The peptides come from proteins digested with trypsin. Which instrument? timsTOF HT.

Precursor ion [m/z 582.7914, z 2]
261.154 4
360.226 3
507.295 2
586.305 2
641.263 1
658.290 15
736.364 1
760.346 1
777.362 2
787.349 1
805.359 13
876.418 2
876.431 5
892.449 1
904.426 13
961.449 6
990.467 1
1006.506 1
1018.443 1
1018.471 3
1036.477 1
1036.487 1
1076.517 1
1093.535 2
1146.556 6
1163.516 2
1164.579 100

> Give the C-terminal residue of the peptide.
Residue: lysine (K).

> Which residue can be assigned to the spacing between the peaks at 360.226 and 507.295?
Taking the difference yields 147.069, in agreement with phenylalanine (F), residue mass 147.068.

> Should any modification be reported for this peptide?
No, there is none to report.

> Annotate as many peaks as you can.
261.154 = y3 +GGK; 360.226 = y4 +V; 507.295 = y5 +F; 736.364 = y7 +ND; 1006.506 = y9 +NR; 1093.535 = y10 +S; 658.290 = b6; 805.359 = b7 +F; 904.426 = b8 +V; 961.449 = b9 +G; 1018.471 = b10 +G; 1076.517 = y10-NH3; 641.263 = b6-NH3; 787.349 = b7-H2O; 777.362 = a7; 876.431 = a8; 1164.579 = prec

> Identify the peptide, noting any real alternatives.
ASNRNDFVGGK (confident, 99%)